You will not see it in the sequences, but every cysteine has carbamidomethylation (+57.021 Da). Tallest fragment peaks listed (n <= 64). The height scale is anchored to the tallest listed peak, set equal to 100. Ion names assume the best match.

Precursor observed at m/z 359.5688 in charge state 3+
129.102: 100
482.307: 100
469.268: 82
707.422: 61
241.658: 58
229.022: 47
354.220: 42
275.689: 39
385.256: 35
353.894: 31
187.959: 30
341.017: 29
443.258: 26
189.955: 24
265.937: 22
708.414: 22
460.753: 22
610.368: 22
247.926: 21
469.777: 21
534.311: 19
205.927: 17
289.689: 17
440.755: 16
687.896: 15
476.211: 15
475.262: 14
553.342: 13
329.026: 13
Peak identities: y3 385.256, y4 482.307, y4++ 241.658, y5 553.342, y6 610.368, y7 707.422, y7++ 354.220, b6-NH3++ 289.689, precursor-NH3+++ 353.894
First choice: KLKPGAPLRP, probability 99%
Modified residues: none
Calculated mass: 1075.6866 Da
Mass error: -1.9 ppm
Matched intensity: 39%
From protein: Filamin-A (FLNA, P21333)
Location: 268-277
Species: Homo sapiens
Precursor neutral mass: 1075.685 Da

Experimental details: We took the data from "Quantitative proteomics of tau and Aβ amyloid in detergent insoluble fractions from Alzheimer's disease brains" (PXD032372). Sample origin: Homo sapiens. The peptides result from digestion with Lys-N. The fragmentation method was HCD, and the measurements were made on Orbitrap Eclipse.